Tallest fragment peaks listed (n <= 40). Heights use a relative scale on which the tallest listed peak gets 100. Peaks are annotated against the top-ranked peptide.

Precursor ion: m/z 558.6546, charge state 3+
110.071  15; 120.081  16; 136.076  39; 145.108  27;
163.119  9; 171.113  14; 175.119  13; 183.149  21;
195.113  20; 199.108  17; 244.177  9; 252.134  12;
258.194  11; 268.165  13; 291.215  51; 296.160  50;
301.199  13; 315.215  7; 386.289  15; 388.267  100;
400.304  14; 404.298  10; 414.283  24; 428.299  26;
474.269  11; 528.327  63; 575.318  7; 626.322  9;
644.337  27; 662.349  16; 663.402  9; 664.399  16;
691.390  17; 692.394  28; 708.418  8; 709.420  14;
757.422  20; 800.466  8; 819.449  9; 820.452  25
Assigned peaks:
| m/z | ion |
|---|---|
| 291.22 | y1 +K(+144.10) |
| 388.27 | y2 +P |
| 800.47 | y6 |
| 474.27 | b3 +(+144.10)-SLE |
| 575.32 | b4 +T |
| 662.35 | b5 +S |
| 644.34 | b5-H2O |
| 757.42 | b6-H2O |
| 145.11 | whole tag |
Top candidate: (+144.10)-SLETSLVPLSDPK(+144.10)
Chance of being right: 0.99
PTMs: an iTRAQ 4-plex tag on the N-terminus and an iTRAQ 4-plex tag on K13 | Precursor mass error: -4.2 ppm | Intensity explained: 32% | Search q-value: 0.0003 | Protein: Galactokinase (Galk1, Q9R0N0) | Taxon: Mus musculus | Observed mass: 1672.942 Da

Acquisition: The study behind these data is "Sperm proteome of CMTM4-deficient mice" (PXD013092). The specimen is from Mus musculus. The sample: material: sperm; itraq mix: Cmtm4 knockout and wild type. The sample was digested using trypsin. The spectra were recorded on Q Exactive.